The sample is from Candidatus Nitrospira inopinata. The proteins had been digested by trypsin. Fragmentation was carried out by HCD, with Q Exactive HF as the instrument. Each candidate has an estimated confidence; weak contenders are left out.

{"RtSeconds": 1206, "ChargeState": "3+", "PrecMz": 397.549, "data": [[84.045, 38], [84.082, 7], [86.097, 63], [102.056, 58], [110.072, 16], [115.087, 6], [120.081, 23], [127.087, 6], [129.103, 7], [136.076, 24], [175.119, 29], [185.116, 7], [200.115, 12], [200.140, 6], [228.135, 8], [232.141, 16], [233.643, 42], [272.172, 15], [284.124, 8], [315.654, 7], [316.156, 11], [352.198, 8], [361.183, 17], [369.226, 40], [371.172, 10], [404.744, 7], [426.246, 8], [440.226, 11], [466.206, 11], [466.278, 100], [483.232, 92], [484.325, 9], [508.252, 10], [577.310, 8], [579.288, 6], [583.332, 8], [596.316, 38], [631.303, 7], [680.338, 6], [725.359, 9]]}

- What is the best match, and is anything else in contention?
  [Carbamyl]-RPADLEPPPR (prob. 90%)

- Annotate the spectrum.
  84.045 immonium E-H2O
86.097 immonium L/I
102.056 immonium E
175.119 y1
185.116 y3++
200.115 b1
233.643 y4++
272.172 y2
284.124 internal-PAD
352.198 y3-NH3
369.226 y3
466.206 b4-NH3
466.278 y4
483.232 b4
577.310 y5-H2O
579.288 b5-NH3
596.316 b5
725.359 b6

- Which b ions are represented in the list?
  b1, b4, b5 and b6.

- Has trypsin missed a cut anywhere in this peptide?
  Count: 0.

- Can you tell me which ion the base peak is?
  Ion: y4. m/z: 466.278. Corresponds to the last 4 residues (PPPR), charge 1+.

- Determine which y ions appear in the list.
  y1, y2, y3 and y4.